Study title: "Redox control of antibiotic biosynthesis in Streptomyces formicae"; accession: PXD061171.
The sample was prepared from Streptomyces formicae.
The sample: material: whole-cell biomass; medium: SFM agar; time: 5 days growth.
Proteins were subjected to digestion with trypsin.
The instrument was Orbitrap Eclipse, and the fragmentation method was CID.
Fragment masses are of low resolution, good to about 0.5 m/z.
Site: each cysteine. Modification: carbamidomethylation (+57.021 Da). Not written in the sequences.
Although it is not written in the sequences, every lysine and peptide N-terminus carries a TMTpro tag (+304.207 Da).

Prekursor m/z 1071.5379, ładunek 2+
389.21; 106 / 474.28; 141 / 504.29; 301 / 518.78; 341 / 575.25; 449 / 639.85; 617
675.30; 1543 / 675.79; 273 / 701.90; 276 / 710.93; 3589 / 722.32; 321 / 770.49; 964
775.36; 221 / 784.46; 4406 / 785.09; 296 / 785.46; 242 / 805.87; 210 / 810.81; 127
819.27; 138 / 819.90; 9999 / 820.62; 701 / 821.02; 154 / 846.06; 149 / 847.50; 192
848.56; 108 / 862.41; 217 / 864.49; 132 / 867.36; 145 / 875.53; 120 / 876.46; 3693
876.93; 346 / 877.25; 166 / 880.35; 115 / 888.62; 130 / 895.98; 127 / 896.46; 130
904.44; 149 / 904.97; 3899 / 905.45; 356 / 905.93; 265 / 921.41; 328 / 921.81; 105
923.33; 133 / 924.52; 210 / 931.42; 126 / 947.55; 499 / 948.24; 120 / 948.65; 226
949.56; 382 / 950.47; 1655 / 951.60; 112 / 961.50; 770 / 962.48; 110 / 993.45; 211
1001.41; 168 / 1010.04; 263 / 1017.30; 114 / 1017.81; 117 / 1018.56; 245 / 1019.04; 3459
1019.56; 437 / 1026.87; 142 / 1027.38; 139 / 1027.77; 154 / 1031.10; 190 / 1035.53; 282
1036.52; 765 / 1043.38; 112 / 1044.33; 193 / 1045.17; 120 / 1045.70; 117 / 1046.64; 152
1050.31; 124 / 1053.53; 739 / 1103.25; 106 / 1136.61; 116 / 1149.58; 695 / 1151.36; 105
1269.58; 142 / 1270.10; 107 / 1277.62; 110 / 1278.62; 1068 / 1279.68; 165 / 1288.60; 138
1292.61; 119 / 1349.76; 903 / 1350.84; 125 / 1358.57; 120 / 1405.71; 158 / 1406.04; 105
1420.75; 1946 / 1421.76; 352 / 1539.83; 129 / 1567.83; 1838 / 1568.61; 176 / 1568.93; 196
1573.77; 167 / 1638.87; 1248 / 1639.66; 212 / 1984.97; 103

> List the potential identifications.
TYSQHDLEAAFAIGLDS
How sure: near certain, 99%

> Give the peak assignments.
y5 at 504.29, y6 at 575.25, b8++ at 639.85, b9++ at 675.30, b10++ at 710.93, y7 at 722.32, y8-H2O at 775.36, b4 at 784.46, b12++ at 819.90, b13++ at 876.46, b14++ at 904.97, b5 at 921.41, b15++ at 961.50, y10 at 993.45, b6-H2O at 1018.56, b16++ at 1019.04, b6-NH3 at 1019.56, b6 at 1036.52, b7 at 1149.58, b8 at 1278.62, b8 13C at 1279.68, b9 at 1349.76, b9 13C at 1350.84, b10 at 1420.75, b10 13C at 1421.76, b11 at 1567.83, b12 at 1638.87

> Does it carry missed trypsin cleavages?
No missed sites.

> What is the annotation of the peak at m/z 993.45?
The annotation at m/z 993.45 is y10, which stands for the last 10 residues (EAAFAIGLDS), charge 1+.